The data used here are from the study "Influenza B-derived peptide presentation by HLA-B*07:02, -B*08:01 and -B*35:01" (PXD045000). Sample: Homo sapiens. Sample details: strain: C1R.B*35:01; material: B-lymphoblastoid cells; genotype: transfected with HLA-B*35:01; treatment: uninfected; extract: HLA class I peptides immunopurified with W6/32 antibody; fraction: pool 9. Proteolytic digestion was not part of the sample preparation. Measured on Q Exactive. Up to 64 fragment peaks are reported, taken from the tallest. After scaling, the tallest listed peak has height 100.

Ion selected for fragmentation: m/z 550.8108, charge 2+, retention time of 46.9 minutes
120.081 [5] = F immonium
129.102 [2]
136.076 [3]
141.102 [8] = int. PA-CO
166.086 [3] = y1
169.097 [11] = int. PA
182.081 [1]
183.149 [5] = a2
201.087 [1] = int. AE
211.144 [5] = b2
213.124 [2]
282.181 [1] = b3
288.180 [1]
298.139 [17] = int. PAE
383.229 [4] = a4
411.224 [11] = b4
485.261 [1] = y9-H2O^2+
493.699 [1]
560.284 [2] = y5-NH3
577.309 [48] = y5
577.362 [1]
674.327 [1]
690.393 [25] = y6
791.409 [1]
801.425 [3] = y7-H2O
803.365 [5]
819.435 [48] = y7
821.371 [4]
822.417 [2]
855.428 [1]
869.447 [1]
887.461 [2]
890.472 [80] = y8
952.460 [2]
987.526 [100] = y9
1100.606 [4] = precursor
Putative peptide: IPAEIPRSAF
Estimated confidence: 0.99
Molecular formula: C51H81N13O14
Calculated mass: 1099.6026 Da
Mass error: +4.0 ppm
Bonds covered: 6 of 9
Protein match: Integrin alpha-X (ITGAX, P20702)
Protein positions: 628-637
Protein's organism: Homo sapiens
Observed mass: 1099.607 Da
Order not shown by the fragments: P6-A9